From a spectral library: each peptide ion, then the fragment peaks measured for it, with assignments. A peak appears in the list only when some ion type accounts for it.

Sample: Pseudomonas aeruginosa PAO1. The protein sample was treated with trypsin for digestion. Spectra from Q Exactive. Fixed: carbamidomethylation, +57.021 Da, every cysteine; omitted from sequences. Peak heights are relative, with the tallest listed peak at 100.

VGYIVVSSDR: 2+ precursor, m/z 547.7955
662.345(100) = y6
563.277(62) = y5
320.160(44) = b3
775.429(37) = y7
464.209(33) = y4
175.119(29) = y1
249.159(24) = internal YI-CO
995.512(23) = y9
405.248(14) = a4
433.243(13) = b4
334.175(12) = internal GYI
938.492(10) = y8
157.097(8) = b2
277.154(8) = internal YI
185.164(8) = internal IV-CO
377.178(7) = y3
447.181(7) = y4-NH3
902.466(6) = b9-H2O
213.160(6) = internal IV
199.144(4) = internal VV
221.091(4) = internal GY
273.118(4) = y2-NH3
193.097(4) = internal GY-CO
171.149(4) = internal VV-CO
292.165(3) = a3
360.151(3) = y3-NH3
158.090(3) = y1-NH3
700.404(3) = b7-H2O
545.268(3) = y5-H2O
388.222(2) = y7++
Probability correct: 0.99